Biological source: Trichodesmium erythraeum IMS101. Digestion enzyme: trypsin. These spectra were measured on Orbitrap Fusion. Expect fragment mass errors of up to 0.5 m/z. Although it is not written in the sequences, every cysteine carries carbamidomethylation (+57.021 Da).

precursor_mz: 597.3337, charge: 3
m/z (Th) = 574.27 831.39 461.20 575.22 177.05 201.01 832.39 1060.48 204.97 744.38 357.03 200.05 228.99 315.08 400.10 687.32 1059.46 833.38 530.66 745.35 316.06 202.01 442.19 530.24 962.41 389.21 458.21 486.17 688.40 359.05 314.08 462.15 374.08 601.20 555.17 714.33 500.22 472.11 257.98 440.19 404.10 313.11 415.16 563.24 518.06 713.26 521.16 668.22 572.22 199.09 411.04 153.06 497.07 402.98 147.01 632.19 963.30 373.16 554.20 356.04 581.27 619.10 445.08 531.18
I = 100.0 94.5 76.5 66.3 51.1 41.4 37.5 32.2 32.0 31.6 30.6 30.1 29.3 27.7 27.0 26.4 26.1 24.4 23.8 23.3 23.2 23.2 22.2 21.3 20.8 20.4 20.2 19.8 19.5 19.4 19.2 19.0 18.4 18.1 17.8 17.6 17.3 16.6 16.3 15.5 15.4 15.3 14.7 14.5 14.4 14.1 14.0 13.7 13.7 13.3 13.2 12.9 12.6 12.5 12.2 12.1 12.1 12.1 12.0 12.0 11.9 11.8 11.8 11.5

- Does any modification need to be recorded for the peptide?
  None to report.

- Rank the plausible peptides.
  GFAQLLTPMSGILSNIK
Probability: 99%

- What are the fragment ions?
  y1 (147.01), y3 (374.08), y4 (461.20), y5 (574.27), y6 (687.32), y7 (744.38), y8 (831.39), y9 (962.41), y10 (1059.46), y10^2+ (530.66), b2 (204.97), b4 (404.10), b8^2+ (415.16), b3-H2O (257.98), b7-H2O (713.26), a2 (177.05), y4 isotope (462.15), y8 isotope (832.39), y9 isotope (963.30)

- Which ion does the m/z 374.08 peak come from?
  Identity of m/z 374.08: y3 - the last 3 residues (NIK), charge 1+.